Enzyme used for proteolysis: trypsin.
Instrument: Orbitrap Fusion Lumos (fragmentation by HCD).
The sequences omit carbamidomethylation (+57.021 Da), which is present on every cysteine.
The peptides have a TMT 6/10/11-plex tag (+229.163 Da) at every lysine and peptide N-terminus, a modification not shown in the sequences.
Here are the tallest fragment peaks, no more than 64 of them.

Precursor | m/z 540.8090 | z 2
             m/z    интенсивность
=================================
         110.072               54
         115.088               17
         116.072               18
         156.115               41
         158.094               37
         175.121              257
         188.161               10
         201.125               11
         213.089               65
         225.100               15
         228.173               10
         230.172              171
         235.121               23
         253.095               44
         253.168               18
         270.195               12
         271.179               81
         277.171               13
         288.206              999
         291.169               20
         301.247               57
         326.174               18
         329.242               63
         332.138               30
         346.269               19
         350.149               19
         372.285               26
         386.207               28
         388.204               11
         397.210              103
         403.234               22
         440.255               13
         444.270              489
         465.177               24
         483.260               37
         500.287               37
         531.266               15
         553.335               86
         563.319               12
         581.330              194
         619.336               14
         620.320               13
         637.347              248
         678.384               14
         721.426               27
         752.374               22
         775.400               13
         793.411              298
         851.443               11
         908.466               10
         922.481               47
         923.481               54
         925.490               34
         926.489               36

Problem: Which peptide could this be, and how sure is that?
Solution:
#1 VDHPDIR, 99%

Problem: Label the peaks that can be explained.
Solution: [(110.072, "imm(H)"), (158.094, "y1-NH3+"), (175.121, "y1+"), (213.089, "PD internal"), (225.100, "DH-CO internal"), (230.172, "whole tag"), (235.121, "HP internal"), (253.095, "DH internal"), (270.195, "y2-H2O+"), (271.179, "y2-NH3+"), (288.206, "y2+"), (301.247, "a1+"), (326.174, "PDI internal"), (329.242, "b1+"), (350.149, "DHP internal"), (386.207, "y3-NH3+"), (388.204, "b5-H2O++"), (397.210, "b5++"), (403.234, "y3+"), (444.270, "b2+"), (465.177, "DHPD internal"), (483.260, "y4-NH3+"), (500.287, "y4+"), (553.335, "a3+"), (563.319, "b3-H2O+"), (581.330, "b3+"), (619.336, "y5-H2O+"), (620.320, "y5-NH3+"), (637.347, "y5+"), (678.384, "b4+"), (752.374, "y6+"), (775.400, "b5-H2O+"), (793.411, "b5+")]

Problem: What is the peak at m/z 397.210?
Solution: m/z 397.210 is labelled b5++, which refers to the first 5 residues (VDHPD), charge 2+.

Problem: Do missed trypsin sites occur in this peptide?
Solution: No missed sites.

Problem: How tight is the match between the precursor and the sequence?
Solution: Error in ppm: +10.0 (calculated m/z 540.8036).